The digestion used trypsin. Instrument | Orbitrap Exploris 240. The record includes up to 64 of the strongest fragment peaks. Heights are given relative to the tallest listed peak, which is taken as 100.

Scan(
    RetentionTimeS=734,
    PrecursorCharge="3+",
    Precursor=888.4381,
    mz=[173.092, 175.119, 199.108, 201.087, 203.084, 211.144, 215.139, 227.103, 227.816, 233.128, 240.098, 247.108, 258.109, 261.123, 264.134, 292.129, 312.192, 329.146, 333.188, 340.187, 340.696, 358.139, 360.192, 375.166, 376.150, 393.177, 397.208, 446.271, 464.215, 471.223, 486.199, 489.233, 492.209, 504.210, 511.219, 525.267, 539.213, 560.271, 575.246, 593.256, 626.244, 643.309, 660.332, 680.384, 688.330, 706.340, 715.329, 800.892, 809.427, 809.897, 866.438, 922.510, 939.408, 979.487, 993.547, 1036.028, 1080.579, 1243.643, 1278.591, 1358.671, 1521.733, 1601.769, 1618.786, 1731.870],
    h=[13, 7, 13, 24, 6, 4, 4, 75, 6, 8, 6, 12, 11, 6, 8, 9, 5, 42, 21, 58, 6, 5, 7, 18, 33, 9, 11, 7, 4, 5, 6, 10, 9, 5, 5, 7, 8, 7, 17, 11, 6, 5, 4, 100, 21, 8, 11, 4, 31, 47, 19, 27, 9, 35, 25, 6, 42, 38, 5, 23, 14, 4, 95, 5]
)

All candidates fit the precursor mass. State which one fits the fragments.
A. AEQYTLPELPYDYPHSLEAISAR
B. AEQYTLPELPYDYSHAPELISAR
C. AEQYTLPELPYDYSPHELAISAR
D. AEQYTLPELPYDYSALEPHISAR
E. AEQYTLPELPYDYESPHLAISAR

Chosen: D (AEQYTLPELPYDYSALEPHISAR).

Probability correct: 99%
Labelled peaks: a2 = 173.092; y1 = 175.119; int PE-CO = 199.108; b2 = 201.087; int LP = 211.144; int TL = 215.139; int PE = 227.103; int PY-CO = 233.128; int EQ-H2O = 240.098; int EQ = 258.109; int PY = 261.123; int QY-CO = 264.134; int QY = 292.129; int TLP = 312.192; b3 = 329.146; y3 = 333.188; int LPE = 340.187; y6²⁺ = 340.696; int QYT-H2O = 375.166; int PYD = 376.150; int QYT = 393.177; y4 = 446.271; a4 = 464.215; int LPYD = 489.233; b4 = 492.209; int PYDY = 539.213; b5-H2O = 575.246; b5 = 593.256; int PYDYS = 626.244; y6 = 680.384; b6-H2O = 688.330; b6 = 706.340; int PELPYD = 715.329; y14-H2O²⁺ = 800.892; y7 = 809.427; y14²⁺ = 809.897; y15²⁺ = 866.438; y8 = 922.510; y17²⁺ = 979.487; y9 = 993.547; y18²⁺ = 1036.028; y10 = 1080.579; y11 = 1243.643; y12 = 1358.671; y13 = 1521.733; y14-NH3 = 1601.769; y14 = 1618.786; y15 = 1731.870